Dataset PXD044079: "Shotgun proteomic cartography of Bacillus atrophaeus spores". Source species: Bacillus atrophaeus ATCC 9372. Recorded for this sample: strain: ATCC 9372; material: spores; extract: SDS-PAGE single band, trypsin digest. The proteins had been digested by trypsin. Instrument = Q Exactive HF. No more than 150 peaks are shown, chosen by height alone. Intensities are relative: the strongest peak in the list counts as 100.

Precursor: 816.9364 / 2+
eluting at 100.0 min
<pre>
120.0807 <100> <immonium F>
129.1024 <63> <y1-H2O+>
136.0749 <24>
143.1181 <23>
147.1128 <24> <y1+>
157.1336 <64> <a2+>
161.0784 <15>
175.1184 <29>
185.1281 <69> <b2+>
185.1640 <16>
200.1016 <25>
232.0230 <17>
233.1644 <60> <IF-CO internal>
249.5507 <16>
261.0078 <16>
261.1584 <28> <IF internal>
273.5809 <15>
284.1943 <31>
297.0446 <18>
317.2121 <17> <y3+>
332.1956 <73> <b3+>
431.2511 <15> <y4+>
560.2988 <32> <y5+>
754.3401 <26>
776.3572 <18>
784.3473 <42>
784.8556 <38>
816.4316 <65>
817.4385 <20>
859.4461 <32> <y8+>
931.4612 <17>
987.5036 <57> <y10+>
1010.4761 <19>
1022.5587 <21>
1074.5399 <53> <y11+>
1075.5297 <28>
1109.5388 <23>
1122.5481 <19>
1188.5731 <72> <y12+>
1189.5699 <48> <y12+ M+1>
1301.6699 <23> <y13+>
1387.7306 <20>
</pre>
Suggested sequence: AIFLNSGAEAVENAVK
ID confidence: 99%
PTMs: none
Chemical formula: C72H117N19O24
Calculated mass: 1631.8519 Da
Matched intensity: 58%
Source protein: (S)-3-amino-2-methylpropionate transaminase (BATR1942_20660, A0ABM5M4F6)
Taxon: Bacillus atrophaeus